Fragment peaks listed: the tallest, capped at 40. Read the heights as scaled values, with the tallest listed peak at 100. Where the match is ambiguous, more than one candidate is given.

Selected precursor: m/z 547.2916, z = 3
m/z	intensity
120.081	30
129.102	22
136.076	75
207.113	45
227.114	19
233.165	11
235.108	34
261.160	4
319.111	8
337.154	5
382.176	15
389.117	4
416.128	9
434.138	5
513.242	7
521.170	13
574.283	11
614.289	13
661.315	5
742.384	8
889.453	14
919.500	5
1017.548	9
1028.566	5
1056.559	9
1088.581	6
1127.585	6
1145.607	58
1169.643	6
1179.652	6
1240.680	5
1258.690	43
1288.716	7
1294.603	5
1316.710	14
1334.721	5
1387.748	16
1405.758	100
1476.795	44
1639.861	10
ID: YAFLGAKFKTSAQHA
Estimated probability: 99%
Elemental formula: C77H114N20O20
Error: +0.7 ppm
Intensity explained: 79%
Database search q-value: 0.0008
Observed mass: 1638.853 Da
Order not shown by the fragments: S11-Q13, H14-A15
Peak identities: 120.081 [immonium F] | 136.076 [immonium Y] | 207.113 [a2] | 227.114 [y2] | 233.165 [internal FL-CO] | 235.108 [b2] | 261.160 [internal FL] | 382.176 [b3] | 513.242 [y5] | 614.289 [y6] | 742.384 [y7] | 889.453 [y8] | 1017.548 [y9] | 1088.581 [y10] | 1145.607 [y11] | 1240.680 [y12-H2O] | 1258.690 [y12] | 1387.748 [y13-H2O] | 1405.758 [y13] | 1476.795 [y14] | 1639.861 [precursor]

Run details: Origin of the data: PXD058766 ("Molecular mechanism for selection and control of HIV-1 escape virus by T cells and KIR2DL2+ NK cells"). Species listed for the study: Homo sapiens and Human immunodeficiency virus 1. Sample details: strain: CD4.221-C*12:02; material: B lymphoblastoid cells; treatment: HIV-1 NL4-3 PolV472A infection; genotype: virus Pol V472A mutant; time: 3 days post infection; extract: HLA class I peptides (W6/32 immunoprecipitation); fraction: odd fraction pool. Was there a digestion step? No, the peptides were measured without protease treatment. These spectra were measured on Q Exactive HF.